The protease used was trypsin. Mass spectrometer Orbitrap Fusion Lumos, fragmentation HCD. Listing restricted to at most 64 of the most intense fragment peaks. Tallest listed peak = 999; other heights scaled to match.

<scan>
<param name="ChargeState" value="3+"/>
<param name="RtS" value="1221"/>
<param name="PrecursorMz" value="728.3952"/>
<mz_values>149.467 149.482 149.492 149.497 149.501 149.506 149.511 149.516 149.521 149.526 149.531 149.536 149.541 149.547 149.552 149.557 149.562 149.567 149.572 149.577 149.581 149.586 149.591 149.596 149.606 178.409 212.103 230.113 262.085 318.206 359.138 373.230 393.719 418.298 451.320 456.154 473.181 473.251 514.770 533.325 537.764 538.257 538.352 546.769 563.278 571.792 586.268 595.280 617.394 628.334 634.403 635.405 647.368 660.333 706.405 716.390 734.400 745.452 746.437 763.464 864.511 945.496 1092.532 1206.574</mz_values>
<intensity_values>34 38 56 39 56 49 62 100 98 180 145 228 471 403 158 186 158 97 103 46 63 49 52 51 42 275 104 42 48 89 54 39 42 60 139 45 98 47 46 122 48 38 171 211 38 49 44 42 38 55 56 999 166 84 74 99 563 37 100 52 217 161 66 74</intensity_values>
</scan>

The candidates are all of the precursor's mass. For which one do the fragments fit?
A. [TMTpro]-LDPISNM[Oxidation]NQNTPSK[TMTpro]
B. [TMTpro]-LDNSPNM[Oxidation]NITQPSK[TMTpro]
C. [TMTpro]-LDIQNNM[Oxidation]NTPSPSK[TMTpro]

The answer is B, [TMTpro]-LDNSPNM[Oxidation]NITQPSK[TMTpro].

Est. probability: 99%
Peak annotations:
451.320  y1
538.352  y2
635.405  y3
318.206  y3++
763.464  y4
864.511  y5
418.298  b1
533.325  b2
647.368  b3
734.400  b4
945.496  b6
1092.532  b7
1206.574  b8
617.394  y3-H2O
745.452  y4-H2O
746.437  y4-NH3
373.230  y4-H2O++
716.390  b4-H2O
706.405  a4
212.103  internal PN
230.113  internal TQ
262.085  internal NM[Oxidation]
359.138  internal PNM[Oxidation]
473.181  internal PNM[Oxidation]N
586.268  internal PNM[Oxidation]NI